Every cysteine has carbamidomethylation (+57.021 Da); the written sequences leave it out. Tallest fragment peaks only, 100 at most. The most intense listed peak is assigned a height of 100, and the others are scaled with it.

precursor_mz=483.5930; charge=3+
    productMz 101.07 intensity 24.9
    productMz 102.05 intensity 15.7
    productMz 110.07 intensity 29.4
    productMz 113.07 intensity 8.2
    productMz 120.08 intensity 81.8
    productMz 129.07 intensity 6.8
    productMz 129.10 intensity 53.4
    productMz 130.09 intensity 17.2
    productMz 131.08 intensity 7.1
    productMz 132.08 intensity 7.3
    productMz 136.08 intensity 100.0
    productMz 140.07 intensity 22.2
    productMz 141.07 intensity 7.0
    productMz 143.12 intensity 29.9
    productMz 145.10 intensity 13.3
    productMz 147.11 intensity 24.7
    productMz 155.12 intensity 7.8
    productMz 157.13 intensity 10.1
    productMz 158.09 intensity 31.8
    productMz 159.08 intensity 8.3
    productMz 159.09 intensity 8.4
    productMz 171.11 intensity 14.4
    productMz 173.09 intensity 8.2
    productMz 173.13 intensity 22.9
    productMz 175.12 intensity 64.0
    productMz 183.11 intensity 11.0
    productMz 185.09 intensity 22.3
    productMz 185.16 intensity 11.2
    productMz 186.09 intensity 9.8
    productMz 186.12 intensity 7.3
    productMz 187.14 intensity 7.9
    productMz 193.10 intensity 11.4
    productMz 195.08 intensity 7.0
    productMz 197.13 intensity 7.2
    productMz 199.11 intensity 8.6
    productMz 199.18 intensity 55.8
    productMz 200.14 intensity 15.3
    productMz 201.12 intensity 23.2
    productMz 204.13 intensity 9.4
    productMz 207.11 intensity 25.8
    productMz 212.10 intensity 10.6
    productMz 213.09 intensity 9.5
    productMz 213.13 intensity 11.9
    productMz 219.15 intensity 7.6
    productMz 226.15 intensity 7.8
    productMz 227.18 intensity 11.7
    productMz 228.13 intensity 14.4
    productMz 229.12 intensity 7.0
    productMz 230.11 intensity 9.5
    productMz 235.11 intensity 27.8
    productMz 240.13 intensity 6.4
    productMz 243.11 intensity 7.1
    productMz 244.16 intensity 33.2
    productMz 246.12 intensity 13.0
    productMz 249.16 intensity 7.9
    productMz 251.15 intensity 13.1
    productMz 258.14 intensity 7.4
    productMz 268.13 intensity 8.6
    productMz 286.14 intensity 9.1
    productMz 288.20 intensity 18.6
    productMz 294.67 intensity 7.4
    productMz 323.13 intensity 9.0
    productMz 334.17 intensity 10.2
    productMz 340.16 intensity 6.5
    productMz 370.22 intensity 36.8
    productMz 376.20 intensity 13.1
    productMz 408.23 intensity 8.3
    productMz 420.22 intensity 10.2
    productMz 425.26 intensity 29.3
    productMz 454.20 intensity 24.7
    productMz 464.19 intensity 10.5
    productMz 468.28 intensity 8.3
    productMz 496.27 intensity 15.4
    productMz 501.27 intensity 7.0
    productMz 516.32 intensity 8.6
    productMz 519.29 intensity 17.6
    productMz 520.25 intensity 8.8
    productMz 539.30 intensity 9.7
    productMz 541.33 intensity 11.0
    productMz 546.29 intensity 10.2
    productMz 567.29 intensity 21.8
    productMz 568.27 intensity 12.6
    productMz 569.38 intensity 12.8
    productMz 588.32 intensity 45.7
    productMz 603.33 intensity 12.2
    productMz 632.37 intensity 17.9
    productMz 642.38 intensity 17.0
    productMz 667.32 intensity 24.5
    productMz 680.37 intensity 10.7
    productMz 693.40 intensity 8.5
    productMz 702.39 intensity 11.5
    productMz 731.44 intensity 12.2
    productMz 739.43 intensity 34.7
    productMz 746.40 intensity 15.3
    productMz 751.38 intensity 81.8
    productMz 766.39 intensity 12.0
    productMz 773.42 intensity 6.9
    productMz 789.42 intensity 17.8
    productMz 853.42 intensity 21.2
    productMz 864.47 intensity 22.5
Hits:
1. QTQNLIYYHLR [99%]
Modified residues: none; Formula: C66H101N19O18; Error: -0.0 ppm; Matched intensity: 34%; Bonds covered: 7 of 10; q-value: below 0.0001; Source protein: Uncharacterized protein (PTTT1_LOCUS40116, A0A8J9X6Z6); Position in protein: 266-276; Neutral mass: 1447.757 Da; Stretches of unproven order: Q1-T2, Q3-L5
Assignments: 101.07 (a1), 110.07 (imm H), 136.08 (imm Y), 158.09 (y1-NH3), 175.12 (y1), 212.10 (b2-H2O), 213.09 (b2-NH3), 213.13 (y3²⁺), 230.11 (b2), 288.20 (y2), 294.67 (y4²⁺), 340.16 (b3-H2O), 376.20 (y5²⁺), 408.23 (y3-NH3), 425.26 (y3), 454.20 (b4-H2O), 464.19 (int. YYH), 567.29 (b5-H2O), 568.27 (b5-NH3), 588.32 (y4), 680.37 (b6-H2O), 751.38 (y5), 864.47 (y6)

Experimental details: Species of origin: Phaeodactylum tricornutum. Conditions of this sample: material: cells. The peptides result from digestion with trypsin. Mass spectrometer: Q Exactive Plus.